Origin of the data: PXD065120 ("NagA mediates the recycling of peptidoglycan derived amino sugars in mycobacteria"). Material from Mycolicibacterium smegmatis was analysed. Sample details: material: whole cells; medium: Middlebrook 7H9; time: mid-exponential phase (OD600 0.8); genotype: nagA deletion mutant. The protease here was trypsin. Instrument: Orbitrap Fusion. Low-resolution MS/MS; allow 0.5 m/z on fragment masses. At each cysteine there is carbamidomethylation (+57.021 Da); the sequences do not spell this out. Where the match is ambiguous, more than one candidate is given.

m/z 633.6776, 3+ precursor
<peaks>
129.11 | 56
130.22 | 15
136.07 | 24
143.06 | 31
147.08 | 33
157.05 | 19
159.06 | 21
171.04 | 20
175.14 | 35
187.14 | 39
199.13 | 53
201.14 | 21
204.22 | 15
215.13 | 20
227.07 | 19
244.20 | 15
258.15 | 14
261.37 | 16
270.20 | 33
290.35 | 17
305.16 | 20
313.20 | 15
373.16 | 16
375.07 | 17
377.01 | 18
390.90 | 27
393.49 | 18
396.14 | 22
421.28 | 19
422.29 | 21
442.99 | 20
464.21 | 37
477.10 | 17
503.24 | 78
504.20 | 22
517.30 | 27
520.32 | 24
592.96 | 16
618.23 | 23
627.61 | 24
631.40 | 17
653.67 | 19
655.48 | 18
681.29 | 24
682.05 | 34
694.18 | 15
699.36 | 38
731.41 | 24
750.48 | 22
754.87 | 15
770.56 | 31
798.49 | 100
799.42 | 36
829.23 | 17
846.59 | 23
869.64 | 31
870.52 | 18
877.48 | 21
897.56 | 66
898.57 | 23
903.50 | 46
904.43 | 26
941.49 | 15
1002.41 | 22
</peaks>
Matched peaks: y1+ (147.08) | y2+ (204.22) | y3+ (305.16) | y5+ (503.24) | y6+ (618.23) | y7+ (731.41) | y9+ (903.50) | y10+ (1002.41) | b2+ (270.20) | b7+ (699.36) | b8+ (798.49) | b9+ (897.56) | y1-H2O+ (129.11) | y2-NH3+ (187.14) | a3+ (313.20) | y5+ iso1 (504.20) | b8+ iso1 (799.42) | b9+ iso1 (898.57) | y9+ iso1 (904.43)
Putative peptide: LRAEGATVVVGDIDPTTGK
Certainty: 99%
Modified residues: none
Elemental formula: C81H139N23O29
Calculated monoisotopic mass: 1898.0109 Da
Precursor error: +0.0 ppm
Explained intensity: 42%
Bonds covered: 11 of 18
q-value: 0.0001
Protein's organism: Mycolicibacterium smegmatis
Measured neutral mass: 1898.011 Da
Order not shown by the fragments: L1-R2, A3-T7, G11-D12, P15-T16